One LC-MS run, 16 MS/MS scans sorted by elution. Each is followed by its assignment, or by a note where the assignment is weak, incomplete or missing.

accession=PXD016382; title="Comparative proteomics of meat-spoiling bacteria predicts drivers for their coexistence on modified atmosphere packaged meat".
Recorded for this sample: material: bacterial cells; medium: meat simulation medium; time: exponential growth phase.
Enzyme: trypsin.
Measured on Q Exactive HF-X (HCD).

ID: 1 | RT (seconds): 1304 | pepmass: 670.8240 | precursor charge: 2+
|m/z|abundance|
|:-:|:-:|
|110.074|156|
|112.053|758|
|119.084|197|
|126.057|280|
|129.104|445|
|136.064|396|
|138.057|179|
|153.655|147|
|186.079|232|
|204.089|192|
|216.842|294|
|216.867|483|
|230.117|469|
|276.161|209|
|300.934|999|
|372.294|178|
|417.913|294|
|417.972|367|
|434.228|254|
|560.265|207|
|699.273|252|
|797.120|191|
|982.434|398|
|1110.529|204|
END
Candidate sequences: unassigned

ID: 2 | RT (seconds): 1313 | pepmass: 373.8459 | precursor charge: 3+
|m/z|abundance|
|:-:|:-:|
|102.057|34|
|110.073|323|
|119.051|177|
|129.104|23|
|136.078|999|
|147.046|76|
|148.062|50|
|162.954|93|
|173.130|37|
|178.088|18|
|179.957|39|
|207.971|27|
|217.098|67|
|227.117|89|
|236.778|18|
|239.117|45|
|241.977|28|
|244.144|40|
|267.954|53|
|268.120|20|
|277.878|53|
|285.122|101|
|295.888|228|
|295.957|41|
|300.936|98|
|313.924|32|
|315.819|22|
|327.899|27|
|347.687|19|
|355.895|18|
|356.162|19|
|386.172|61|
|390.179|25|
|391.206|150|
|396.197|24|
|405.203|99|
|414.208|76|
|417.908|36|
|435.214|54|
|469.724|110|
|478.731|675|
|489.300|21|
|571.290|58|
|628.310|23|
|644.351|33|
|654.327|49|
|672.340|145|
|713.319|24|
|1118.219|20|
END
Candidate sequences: {"YSRPTETHE": "probable, 95%"}
Elemental formula: C47H70N14O18
Share of listed intensity explained: 55%
Bonds covered: 6 of 8
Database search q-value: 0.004
From protein: Threonine--tRNA ligase (thrS, A0A9Q3T008)
Protein's organism: Leuconostoc gasicomitatum
What each peak is: y1 148.062; y2 285.122; y3 386.172; y6 713.319; y7^2 435.214; y8^2 478.731; y8-H2O^2 469.724; b3-NH3 390.179; internal TH 239.117; internal SR 244.144; immonium E 102.057; immonium H 110.073; immonium Y 136.078

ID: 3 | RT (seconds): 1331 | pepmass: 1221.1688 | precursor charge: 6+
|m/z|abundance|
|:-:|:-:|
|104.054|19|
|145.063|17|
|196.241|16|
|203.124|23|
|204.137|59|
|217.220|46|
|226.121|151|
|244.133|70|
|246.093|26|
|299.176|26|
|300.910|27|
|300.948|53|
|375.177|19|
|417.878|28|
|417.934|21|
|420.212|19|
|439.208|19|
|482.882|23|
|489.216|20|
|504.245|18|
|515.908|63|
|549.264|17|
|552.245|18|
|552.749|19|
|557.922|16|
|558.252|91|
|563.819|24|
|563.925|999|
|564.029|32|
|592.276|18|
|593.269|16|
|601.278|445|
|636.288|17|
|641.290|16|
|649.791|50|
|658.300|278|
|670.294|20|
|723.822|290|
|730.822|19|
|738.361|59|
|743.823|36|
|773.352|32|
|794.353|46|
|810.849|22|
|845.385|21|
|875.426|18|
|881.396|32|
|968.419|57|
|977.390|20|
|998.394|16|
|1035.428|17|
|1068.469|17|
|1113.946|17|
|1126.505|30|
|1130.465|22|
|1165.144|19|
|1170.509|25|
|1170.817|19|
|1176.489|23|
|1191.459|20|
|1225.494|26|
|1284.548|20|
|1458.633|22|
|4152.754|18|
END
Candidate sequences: unidentified

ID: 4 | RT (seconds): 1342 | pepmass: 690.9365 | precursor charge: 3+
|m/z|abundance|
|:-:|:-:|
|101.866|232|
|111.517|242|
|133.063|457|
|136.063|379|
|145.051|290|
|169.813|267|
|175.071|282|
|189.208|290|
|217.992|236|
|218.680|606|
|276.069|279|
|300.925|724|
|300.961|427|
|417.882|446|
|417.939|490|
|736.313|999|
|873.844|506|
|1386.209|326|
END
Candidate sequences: unidentified

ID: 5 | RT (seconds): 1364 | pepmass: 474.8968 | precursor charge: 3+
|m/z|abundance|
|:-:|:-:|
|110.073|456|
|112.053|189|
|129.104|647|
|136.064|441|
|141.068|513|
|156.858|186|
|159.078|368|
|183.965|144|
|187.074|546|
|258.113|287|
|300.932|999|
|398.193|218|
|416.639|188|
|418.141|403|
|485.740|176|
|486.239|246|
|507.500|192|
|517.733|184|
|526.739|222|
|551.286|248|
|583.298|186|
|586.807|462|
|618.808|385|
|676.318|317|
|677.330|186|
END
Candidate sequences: no reliable match

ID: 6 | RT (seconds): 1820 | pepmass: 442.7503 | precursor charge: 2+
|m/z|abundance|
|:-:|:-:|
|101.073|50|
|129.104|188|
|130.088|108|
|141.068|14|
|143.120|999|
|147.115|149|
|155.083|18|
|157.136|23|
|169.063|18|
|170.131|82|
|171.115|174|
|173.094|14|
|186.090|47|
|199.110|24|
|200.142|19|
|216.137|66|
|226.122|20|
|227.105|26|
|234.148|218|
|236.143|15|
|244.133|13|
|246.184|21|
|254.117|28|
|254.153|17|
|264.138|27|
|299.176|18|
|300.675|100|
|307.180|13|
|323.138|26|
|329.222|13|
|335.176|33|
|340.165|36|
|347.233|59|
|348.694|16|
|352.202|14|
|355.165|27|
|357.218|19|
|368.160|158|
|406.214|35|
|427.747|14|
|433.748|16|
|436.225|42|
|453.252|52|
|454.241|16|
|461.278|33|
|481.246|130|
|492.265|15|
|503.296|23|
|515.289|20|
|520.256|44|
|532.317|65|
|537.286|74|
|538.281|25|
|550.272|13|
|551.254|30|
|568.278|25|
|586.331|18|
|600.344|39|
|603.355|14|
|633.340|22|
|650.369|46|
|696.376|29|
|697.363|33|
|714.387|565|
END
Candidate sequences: {"AVQPNEVK": "uncertain, 40%", "anything else": "uncertain, 60%"}
What each peak is: y1 147.115; y2 246.184; y5 586.331; y6 714.387; b2 171.115; b3 299.176; y1-H2O 129.104; y1-NH3 130.088; y3-H2O 357.218; y6-H2O 696.376; y6-NH3 697.363; y6-H2O^2 348.694; b5-H2O 492.265; a2 143.120; precursor-H2O^2 433.748; internal QP 226.122; internal QPN 340.165; immonium Q 101.073

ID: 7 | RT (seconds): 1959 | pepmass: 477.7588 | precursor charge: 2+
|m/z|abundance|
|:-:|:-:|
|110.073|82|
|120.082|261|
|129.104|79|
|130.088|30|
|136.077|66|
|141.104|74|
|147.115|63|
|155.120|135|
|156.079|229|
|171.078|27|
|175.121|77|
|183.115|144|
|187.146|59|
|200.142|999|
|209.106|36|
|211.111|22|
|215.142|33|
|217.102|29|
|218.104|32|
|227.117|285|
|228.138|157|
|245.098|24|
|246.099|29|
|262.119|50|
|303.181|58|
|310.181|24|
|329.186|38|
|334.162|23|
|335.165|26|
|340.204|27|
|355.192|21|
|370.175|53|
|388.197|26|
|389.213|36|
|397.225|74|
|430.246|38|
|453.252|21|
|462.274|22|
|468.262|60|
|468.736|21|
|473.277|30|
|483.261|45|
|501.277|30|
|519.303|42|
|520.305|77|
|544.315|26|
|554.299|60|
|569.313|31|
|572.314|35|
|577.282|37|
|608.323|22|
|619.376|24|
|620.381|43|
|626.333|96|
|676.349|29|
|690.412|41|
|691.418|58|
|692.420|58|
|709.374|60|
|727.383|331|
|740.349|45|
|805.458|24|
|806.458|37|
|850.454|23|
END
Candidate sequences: unassigned

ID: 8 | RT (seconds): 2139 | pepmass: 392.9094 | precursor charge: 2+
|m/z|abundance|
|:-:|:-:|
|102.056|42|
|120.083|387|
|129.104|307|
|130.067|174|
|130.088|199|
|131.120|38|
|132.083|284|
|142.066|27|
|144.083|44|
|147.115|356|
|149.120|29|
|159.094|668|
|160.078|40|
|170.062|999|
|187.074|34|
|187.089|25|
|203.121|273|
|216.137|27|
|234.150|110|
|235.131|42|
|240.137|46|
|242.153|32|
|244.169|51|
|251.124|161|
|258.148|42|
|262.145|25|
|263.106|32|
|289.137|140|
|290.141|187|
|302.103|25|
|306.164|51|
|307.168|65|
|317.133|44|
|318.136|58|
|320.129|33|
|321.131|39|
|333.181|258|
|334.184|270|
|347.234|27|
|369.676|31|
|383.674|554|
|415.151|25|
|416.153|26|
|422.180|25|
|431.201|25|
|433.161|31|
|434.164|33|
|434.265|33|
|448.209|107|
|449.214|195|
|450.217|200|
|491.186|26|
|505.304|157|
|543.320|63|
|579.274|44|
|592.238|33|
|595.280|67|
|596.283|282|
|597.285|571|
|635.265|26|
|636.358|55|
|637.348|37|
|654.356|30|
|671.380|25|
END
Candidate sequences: none found

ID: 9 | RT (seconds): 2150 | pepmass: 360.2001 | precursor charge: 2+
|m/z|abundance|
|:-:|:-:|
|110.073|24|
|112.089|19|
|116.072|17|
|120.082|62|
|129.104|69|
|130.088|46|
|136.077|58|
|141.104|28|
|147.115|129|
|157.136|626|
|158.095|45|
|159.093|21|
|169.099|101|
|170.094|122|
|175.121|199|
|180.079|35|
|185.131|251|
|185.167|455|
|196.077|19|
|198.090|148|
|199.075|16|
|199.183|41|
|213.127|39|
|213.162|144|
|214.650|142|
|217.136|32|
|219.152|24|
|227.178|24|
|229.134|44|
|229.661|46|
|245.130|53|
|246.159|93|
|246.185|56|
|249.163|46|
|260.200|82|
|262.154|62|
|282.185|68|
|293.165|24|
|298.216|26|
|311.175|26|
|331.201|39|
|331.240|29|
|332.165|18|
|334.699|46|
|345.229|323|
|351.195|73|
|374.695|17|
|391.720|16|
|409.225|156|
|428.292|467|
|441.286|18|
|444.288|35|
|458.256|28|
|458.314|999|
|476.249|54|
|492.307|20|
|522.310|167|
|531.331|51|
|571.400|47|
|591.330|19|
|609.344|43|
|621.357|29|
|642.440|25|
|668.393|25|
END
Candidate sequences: no peptide assigned

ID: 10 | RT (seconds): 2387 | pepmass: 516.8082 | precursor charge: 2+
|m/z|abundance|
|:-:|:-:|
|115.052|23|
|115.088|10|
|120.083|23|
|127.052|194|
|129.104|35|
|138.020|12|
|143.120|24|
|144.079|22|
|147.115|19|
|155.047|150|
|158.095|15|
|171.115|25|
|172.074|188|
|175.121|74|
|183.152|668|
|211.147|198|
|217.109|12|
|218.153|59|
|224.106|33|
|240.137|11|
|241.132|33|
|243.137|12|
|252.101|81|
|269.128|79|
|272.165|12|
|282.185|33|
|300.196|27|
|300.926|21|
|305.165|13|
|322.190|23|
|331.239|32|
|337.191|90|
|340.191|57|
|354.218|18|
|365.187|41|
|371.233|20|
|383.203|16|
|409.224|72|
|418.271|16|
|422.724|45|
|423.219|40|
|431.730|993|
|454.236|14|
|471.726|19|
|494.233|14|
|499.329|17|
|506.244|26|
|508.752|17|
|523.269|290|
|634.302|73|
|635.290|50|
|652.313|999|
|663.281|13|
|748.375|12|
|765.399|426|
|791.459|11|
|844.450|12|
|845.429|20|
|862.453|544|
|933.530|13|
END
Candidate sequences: not identified

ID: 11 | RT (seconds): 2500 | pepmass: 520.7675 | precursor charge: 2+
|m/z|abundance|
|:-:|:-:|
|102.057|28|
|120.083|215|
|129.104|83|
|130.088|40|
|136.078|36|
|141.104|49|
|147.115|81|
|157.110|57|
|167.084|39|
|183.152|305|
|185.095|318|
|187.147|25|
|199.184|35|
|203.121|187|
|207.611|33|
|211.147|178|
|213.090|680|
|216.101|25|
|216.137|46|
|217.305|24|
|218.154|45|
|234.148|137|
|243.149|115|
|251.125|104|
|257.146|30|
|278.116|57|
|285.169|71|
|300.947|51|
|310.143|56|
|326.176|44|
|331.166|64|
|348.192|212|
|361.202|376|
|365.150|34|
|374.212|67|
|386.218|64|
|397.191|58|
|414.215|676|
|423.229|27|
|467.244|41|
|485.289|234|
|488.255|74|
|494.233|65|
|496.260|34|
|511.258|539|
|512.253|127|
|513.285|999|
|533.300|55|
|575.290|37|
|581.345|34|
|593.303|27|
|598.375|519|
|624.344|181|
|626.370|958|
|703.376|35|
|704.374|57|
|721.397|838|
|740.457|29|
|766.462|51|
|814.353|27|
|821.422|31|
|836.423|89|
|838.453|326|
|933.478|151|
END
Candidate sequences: no reliable match

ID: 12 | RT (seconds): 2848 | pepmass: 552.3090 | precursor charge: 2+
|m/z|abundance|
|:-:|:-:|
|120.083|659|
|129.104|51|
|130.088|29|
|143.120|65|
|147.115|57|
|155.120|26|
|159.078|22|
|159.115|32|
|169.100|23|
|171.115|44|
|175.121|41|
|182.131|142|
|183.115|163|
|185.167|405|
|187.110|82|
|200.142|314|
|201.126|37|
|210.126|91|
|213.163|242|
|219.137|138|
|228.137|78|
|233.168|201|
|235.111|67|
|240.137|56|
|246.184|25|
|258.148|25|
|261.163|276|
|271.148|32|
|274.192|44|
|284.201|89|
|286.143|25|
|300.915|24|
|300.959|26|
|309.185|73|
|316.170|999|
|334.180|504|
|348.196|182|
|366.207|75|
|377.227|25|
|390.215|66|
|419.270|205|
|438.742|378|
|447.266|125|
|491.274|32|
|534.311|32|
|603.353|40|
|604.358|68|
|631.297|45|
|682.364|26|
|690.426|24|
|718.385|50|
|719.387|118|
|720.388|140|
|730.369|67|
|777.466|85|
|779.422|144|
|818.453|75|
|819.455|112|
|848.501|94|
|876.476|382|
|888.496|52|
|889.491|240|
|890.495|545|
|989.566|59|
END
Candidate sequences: {"QVPPMFSAVK": "favoured, 75%", "anything else": "outside chance, 25%"}
What each peak is: y1 147.115; y2 246.184; y6 682.364; y7 779.422; y7^2 390.215; y8 876.476; y8^2 438.742; b2 228.137; y1-H2O 129.104; y1-NH3 130.088; b2-H2O 210.126; a2 200.142; internal SAV-H2O 240.137; internal SAV 258.148; internal PPMFSA 631.297; immonium F 120.083
Likely co-fragmented peptide: IVAVDLSEVR, charge 2, m/z 550.83; its peaks: y1 175.121; b2 213.163; y2 274.192; b3 284.201; y5 603.353; y6 718.385; y8 888.496

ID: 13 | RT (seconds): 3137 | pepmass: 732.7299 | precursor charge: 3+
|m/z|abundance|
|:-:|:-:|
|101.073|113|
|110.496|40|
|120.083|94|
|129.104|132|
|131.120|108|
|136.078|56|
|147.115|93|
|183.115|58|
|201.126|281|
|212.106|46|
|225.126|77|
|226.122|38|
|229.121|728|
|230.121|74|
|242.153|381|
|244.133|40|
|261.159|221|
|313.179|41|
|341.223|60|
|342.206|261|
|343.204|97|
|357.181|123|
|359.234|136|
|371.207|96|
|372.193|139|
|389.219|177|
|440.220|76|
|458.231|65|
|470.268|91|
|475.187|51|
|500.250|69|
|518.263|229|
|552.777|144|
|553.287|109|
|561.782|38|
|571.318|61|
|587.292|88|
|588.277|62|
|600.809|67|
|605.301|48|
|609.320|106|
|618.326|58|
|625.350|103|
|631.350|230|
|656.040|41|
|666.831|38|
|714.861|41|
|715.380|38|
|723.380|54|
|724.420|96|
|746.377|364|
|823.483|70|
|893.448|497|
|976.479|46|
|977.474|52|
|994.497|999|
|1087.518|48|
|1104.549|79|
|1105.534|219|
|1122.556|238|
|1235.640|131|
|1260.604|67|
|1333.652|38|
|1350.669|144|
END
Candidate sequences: {"DDFESLRPAASAIVVHEIAR": "favoured, 70%", "anything else": "outside chance, 30%"}
What each peak is: y5 625.350; y5^2 313.179; y6 724.420; y7 823.483; y18^3 656.040; b12 1260.604; immonium F 120.083
Likely co-fragmented peptide: IDLQTFDLEQNK, charge 2, m/z 732.38; its peaks: y1 147.115; b2 229.121; y2 261.159; b3 342.206; y3 389.219; b4 470.268; y4 518.263; b5 571.318; y5 631.350; y6 746.377; y7 893.448; y8 994.497; y9 1122.556; y10 1235.640; y11 1350.669

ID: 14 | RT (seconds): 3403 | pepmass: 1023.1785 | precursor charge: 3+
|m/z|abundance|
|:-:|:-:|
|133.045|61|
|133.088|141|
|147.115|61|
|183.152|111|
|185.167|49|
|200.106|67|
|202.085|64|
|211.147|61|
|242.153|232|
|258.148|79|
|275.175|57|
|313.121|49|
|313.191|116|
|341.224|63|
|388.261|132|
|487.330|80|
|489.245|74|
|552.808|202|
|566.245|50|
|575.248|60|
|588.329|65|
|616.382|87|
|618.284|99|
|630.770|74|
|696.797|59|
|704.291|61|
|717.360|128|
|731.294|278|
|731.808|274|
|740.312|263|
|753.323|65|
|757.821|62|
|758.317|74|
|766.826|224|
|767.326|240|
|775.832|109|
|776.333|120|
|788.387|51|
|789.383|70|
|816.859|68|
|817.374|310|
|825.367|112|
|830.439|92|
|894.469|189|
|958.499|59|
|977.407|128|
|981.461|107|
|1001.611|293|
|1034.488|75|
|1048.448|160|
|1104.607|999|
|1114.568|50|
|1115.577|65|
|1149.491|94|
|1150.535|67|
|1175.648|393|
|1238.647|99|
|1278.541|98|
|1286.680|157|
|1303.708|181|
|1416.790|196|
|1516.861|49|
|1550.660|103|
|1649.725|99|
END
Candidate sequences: none found

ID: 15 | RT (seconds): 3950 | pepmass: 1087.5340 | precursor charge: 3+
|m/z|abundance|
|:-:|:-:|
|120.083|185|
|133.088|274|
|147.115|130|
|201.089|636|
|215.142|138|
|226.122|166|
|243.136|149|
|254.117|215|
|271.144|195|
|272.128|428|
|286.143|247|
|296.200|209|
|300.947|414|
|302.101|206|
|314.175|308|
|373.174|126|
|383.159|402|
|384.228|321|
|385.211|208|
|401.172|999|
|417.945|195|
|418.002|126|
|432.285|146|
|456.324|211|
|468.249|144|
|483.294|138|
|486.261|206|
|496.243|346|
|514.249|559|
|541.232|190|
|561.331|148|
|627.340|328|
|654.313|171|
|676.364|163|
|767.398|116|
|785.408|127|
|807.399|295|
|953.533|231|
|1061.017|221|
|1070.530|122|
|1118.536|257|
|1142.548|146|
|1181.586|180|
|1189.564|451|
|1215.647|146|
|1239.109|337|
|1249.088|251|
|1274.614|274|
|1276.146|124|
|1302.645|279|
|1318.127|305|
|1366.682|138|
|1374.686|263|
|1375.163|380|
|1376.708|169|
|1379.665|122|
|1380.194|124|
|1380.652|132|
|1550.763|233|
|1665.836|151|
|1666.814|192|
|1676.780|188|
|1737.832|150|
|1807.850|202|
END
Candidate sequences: no peptide assigned

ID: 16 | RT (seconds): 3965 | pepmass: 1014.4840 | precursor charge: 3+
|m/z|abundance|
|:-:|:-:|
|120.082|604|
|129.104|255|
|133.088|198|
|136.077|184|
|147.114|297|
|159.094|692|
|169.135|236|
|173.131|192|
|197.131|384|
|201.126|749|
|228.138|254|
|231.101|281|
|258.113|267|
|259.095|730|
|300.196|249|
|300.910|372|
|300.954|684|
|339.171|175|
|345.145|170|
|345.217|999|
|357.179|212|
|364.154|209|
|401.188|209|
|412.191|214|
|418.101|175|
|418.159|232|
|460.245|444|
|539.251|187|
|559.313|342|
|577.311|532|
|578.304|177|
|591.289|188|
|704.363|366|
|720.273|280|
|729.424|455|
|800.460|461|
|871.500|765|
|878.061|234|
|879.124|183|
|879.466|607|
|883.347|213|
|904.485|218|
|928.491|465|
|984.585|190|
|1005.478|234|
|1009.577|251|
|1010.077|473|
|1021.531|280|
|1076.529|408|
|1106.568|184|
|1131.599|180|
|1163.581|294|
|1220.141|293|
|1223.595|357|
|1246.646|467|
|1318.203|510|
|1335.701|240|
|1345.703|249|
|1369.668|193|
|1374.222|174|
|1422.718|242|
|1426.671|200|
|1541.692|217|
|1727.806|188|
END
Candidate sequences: {"EQVEGFGYNAATNEWVDM[Oxidation]IAAGIVDPTK": "probable, 90%"}
Elemental formula: C134H201N33O46S
Share of listed intensity explained: 35%
Bonds covered: 12 of 27
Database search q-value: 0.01
What each peak is: y1 147.114; y3 345.217; y4 460.245; y5 559.313; y7 729.424; y8 800.460; y9 871.500; y10 984.585; y12 1246.646; y13 1345.703; b2 258.113; b3 357.179; y1-H2O 129.104; b3-H2O 339.171; internal TNE 345.145; internal WVD 401.188; immonium F 120.082; immonium Y 136.077; immonium W 159.094